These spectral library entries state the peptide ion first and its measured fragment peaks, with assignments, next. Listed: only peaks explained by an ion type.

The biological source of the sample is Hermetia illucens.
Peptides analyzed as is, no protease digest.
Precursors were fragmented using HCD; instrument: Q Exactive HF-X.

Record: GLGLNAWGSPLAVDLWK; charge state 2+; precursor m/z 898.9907
143.118	37	a2
159.092	41	imm W
171.113	41	b2
183.149	26	int(PL-CO)
211.144	29	int(PL)
228.135	73	b3
282.181	27	int(PLA)
285.156	27	int(GLN)
333.196	28	y2
356.194	19	int(GLNA)
381.252	16	int(PLAV)
438.231	35	b5-NH3
446.278	25	y3
496.280	25	int(PLAVD)
509.271	28	b6-NH3
526.300	22	b6
561.305	58	y4
660.373	27	y5
695.355	15	b7-NH3
731.412	24	y6
941.547	68	y8
1028.581	27	y9
1085.602	100	y10
1271.681	59	y11
1342.720	29	y12
1456.755	19	y13
Probability: 0.99

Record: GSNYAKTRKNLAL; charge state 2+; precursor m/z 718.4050
136.076	40	imm Y
145.061	31	b2
203.139	17	y2
259.104	78	b3
394.172	59	a4
422.166	26	b4
507.826	20	y9²⁺
552.281	20	b10-NH3²⁺
560.797	23	b10²⁺
589.356	31	y10²⁺
617.339	58	b11²⁺
644.347	38	b12-NH3²⁺
646.378	24	y11²⁺
652.859	100	b12²⁺
709.399	57	parent-H2O²⁺
709.897	64	parent-NH3²⁺
815.508	65	y7
943.609	77	y8
1006.544	17	b9
1014.641	80	y9
Probability: 0.99

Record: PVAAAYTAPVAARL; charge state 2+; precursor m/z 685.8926
136.076	21	imm Y
169.133	100	a2
197.128	70	b2
214.118	10	int(AAA)
268.165	65	b3
311.209	13	a4
339.203	47	b4
382.245	11	a5
410.240	21	b5
626.398	36	y6
697.436	24	y7
798.483	44	y8
961.546	48	y9
1032.586	35	y10
1103.624	25	y11
1174.659	47	y12
Probability: 0.99

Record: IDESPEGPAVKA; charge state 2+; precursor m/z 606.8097
84.045	11	imm E-H2O
84.081	26	imm K-NH3
86.097	100	imm L/I
102.055	11	imm E
185.093	4	int(SP)
189.087	4	int(ES-CO)
199.072	4	int(ES-H2O)
199.108	4	int(PE-CO)
201.124	28	a2
217.080	4	int(ES)
218.150	22	y2
226.119	5	int(GPA)
227.103	4	int(PE)
229.119	50	b2
245.077	10	int(DE)
268.166	6	int(PAV)
284.124	9	int(PEG)
314.100	4	int(DES-H2O)
325.187	6	int(GPAV)
332.110	15	int(DES)
358.162	10	b3
384.717	14	y8²⁺
445.193	4	b4
452.216	6	int(PEGPA)
485.309	6	y5
542.331	15	y6
551.285	17	int(PEGPAV)
768.425	39	y8
855.456	14	y9
984.498	12	y10
1099.528	16	y11
Probability: 0.99